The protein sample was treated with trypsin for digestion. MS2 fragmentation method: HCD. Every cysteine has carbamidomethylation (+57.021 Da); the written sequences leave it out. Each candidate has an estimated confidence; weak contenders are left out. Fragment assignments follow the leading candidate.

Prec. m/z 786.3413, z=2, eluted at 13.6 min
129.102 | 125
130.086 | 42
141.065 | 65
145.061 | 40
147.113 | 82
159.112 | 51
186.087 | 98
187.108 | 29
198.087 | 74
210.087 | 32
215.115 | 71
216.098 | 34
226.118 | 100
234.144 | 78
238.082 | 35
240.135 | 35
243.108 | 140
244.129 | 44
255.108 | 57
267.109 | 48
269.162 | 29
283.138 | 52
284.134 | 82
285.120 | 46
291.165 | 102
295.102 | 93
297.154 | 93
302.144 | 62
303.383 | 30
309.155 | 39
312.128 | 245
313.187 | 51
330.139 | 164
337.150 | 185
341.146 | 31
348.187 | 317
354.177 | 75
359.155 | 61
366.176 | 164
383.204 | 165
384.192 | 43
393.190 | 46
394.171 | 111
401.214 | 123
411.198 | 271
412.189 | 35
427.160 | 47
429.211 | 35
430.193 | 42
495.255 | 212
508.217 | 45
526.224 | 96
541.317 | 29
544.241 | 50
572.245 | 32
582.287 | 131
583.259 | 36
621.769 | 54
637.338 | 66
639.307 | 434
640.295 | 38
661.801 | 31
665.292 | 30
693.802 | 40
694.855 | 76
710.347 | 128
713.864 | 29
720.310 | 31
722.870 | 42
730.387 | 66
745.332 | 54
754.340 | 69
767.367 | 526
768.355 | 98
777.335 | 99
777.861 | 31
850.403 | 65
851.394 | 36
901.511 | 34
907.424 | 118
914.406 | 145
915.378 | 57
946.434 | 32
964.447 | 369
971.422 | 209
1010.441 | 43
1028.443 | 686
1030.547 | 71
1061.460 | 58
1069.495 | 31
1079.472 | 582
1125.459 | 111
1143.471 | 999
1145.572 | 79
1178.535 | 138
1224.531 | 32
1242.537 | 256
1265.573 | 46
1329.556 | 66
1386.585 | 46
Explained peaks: 147.113 is y1; 234.144 is y2; 291.165 is y3; 348.187 is y4; 495.255 is y5; 582.287 is y6; 639.307 is y7; 710.347 is y8; 767.367 is y9; 384.192 is y9^2; 914.406 is y10; 971.422 is y11; 1028.443 is y12; 1143.471 is y13; 572.245 is y13^2; 1242.537 is y14; 621.769 is y14^2; 1329.556 is y15; 665.292 is y15^2; 1386.585 is y16; 693.802 is y16^2; 186.087 is b3; 243.108 is b4; 330.139 is b5; 429.211 is b6; 544.241 is b7; 129.102 is y1-H2O; 130.086 is y1-NH3; 850.403 is y10-CH4SO; 907.424 is y11-CH4SO; 964.447 is y12-CH4SO; 1010.441 is y12-H2O; 1079.472 is y13-CH4SO; 1125.459 is y13-H2O; 1178.535 is y14-CH4SO; 1224.531 is y14-H2O; 1265.573 is y15-CH4SO; 661.801 is y16-CH4SO^2; 720.310 is y17-H2O^2; 312.128 is b5-H2O; 411.198 is b6-H2O; 526.224 is b7-H2O; 215.115 is a4; 302.144 is a5; 401.214 is a6; 754.340 is p-CH4SO^2; 777.335 is p-H2O^2; 145.061 is GS internal; 159.112 is SV-CO internal; 187.108 is SV internal; 198.087 is AGS-H2O internal; 216.098 is AGS internal; 226.118 is GSV-H2O internal; 244.129 is GSV internal; 359.155 is GSVD internal
Peptide matches:
* GGAGSVDGGM[Oxidation]GAGSFGGSK - confident
Precursor error: -0.1 ppm; Share of listed intensity explained: 75%; Bonds covered: 16 of 18; Observed mass: 1570.668 Da